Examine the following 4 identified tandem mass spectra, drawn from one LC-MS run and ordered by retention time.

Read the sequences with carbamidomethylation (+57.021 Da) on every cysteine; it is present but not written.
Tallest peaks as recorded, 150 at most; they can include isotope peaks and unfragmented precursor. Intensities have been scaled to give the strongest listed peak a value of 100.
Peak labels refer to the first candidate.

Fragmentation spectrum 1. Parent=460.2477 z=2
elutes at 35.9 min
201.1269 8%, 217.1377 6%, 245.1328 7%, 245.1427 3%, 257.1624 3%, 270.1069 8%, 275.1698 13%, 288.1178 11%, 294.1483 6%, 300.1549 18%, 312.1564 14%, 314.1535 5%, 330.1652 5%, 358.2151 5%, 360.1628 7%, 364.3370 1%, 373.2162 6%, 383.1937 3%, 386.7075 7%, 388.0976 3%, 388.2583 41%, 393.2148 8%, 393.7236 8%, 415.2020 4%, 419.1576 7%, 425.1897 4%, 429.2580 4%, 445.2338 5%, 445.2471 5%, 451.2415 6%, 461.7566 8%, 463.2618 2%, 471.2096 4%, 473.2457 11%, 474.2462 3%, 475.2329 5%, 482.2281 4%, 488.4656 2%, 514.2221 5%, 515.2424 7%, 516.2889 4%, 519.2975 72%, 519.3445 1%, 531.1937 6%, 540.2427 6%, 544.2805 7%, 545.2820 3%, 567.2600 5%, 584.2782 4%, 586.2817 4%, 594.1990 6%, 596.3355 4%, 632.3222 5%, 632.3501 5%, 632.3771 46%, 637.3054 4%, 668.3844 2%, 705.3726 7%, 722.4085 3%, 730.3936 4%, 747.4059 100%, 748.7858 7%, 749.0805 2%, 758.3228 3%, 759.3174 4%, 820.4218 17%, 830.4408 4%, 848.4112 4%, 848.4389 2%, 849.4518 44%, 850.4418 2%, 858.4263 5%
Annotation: 275.1698 (y3), 388.2583 (y4), 519.2975 (y5), 632.3771 (y6), 747.4059 (y7), 848.4389 (y8), 288.1178 (b3), 830.4408 (y8-H2O), 270.1069 (b3-H2O), 383.1937 (b4-H2O), 514.2221 (b5-H2O), 451.2415 (precursor-H2O^2), 217.1377 (LM-CO internal), 245.1328 (LM internal), 312.1564 (TDL-H2O internal), 330.1652 (TDL internal), 358.2151 (LML internal)
Peptide: ATDLMLAGK (confident, 99%)
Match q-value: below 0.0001

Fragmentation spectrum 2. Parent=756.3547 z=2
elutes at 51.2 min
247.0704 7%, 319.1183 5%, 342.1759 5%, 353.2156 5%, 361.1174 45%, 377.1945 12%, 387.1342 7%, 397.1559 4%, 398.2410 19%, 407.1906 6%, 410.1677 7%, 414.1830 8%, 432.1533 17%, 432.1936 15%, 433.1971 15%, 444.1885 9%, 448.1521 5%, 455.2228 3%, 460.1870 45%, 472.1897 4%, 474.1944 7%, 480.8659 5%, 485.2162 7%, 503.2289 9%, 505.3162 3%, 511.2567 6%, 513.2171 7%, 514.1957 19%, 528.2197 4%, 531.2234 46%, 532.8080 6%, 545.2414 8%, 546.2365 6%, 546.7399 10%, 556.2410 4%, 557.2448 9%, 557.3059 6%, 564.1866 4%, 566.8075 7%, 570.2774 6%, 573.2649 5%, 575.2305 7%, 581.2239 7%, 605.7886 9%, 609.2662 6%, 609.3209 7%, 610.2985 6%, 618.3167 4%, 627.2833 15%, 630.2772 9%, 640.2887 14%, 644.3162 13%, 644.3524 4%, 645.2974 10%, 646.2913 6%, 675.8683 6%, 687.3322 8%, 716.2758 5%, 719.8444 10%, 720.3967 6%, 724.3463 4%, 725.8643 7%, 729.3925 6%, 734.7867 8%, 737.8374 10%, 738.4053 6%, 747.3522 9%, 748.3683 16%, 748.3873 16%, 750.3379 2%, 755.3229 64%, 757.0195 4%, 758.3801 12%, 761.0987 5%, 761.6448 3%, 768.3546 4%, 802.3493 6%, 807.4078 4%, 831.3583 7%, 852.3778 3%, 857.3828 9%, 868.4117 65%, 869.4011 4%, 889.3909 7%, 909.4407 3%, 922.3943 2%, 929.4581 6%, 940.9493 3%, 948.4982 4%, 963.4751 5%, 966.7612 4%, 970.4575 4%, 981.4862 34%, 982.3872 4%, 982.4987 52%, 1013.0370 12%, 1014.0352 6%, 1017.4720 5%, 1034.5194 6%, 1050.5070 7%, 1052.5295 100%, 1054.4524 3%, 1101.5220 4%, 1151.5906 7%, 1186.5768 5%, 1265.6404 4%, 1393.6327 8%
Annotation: 640.2887 (y5), 868.4117 (y7), 981.4862 (y8), 1052.5295 (y9), 1151.5906 (y10), 1265.6404 (y11), 247.0704 (b2), 361.1174 (b3), 460.1870 (b4), 531.2234 (b5), 644.3162 (b6), 407.1906 (y3-NH3), 963.4751 (y8-H2O), 1034.5194 (y9-H2O), 513.2171 (b5-H2O), 514.1957 (b5-NH3), 627.2833 (b6-NH3), 432.1936 (a4), 503.2289 (a5), 747.3522 (precursor-H2O^2), 398.2410 (NVAI internal)
Peptide: MDNVAIIDSENYK (confident, 99%)
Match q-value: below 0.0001

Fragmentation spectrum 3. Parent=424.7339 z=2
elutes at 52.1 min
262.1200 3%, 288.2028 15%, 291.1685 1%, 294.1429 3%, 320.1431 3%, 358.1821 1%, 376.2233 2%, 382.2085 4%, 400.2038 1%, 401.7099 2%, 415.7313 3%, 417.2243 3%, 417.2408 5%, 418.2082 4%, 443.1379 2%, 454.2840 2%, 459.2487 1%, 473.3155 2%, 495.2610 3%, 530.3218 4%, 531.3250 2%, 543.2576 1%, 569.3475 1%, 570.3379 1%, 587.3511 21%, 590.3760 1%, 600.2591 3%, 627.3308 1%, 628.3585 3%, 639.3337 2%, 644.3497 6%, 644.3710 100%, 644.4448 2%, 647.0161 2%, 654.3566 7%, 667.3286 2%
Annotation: 288.2028 (y2), 587.3511 (y5), 644.3710 (y6), 262.1200 (b3), 569.3475 (y5-H2O), 543.2576 (b6-H2O), 415.7313 (precursor-H2O^2)
Peptide: FGGEGIIR (fairly confident, 90%)
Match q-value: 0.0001

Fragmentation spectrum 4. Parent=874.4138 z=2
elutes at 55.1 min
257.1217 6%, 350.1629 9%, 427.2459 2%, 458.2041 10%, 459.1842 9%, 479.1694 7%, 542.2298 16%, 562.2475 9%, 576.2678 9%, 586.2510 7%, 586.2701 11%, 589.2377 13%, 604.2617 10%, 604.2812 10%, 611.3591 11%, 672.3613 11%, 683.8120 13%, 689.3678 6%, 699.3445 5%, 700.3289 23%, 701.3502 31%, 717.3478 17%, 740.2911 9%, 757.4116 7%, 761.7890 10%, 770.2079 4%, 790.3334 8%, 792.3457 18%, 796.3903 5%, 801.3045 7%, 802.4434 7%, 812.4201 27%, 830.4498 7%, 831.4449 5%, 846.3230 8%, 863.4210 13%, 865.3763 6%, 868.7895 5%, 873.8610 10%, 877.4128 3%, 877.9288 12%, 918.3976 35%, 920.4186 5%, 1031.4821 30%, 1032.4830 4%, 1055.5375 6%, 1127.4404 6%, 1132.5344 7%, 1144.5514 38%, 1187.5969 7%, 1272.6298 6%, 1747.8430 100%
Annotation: 562.2475 (y4), 790.3334 (y6), 918.3976 (y7), 1031.4821 (y8), 1144.5514 (y9), 1272.6298 (y10), 604.2812 (b5), 717.3478 (b6), 830.4498 (b7), 458.2041 (b4-H2O), 459.1842 (b4-NH3), 586.2701 (b5-H2O), 699.3445 (b6-H2O), 700.3289 (b6-NH3), 812.4201 (b7-H2O), 1055.5375 (b9-NH3), 689.3678 (a6), 1747.8430 (precursor), 1032.4830 (y8 13C)
Peptide: EAFQQILQNNEEER (fairly confident, 90%)
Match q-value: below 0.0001

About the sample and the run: Source organism: Flavobacterium johnsoniae. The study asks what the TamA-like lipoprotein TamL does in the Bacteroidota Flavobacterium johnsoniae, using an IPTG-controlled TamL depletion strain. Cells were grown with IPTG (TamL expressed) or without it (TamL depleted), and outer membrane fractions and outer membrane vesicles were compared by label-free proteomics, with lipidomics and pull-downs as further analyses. Sample conditions: medium: CYE medium. Digestion protease: trypsin. Mass spectrometer used: timsTOF Pro.